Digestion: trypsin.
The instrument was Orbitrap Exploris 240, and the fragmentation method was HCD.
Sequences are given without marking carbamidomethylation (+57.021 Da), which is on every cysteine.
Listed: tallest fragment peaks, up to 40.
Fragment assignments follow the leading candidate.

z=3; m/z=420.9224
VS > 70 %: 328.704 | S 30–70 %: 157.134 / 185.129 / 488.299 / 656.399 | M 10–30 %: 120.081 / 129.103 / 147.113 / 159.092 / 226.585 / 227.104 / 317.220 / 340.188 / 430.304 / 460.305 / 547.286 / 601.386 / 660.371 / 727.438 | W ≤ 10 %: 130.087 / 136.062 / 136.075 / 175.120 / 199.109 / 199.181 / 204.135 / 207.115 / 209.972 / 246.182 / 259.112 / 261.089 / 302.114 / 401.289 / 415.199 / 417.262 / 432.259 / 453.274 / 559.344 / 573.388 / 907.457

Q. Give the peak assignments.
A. 120.081: F immonium | 129.103: y1-H2O | 130.087: y1-NH3 | 147.113: y1 | 159.092: W immonium | 246.182: y2 | 415.199: internal-LDW | 417.262: b3 | 432.259: y3 | 460.305: a4 | 488.299: b4 | 547.286: y4 | 573.388: a5 | 601.386: b5 | 660.371: y5

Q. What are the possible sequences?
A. RIFALLDWVK
Posterior probability: 99%